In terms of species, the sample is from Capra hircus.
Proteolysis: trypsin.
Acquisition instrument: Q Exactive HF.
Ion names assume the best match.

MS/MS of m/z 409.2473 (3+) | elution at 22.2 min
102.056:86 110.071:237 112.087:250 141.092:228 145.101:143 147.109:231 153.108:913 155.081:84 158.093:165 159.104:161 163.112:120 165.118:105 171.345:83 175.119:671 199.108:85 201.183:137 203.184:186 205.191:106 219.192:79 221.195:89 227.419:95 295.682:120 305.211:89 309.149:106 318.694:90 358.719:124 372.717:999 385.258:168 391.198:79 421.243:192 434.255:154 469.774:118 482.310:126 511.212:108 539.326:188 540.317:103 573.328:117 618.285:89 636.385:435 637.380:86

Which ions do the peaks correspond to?
175.119 y1; 385.258 y3; 482.310 y4; 539.326 y5; 636.385 y6; 318.694 y6++; 434.255 b1; 295.682 b2++; 372.717 b4++; 421.243 b5++; 469.774 b6++; 158.093 y1-NH3; 573.328 b2-NH3; 155.081 internal PG; 102.056 imm(E); 112.087 imm(R-NH3); 305.211 cleaved tag

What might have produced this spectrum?
[iTRAQ8plex]-ERPGPPLR
Reliability: confident, 99%
Alternative assignments: none

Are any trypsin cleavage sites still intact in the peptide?
It has none.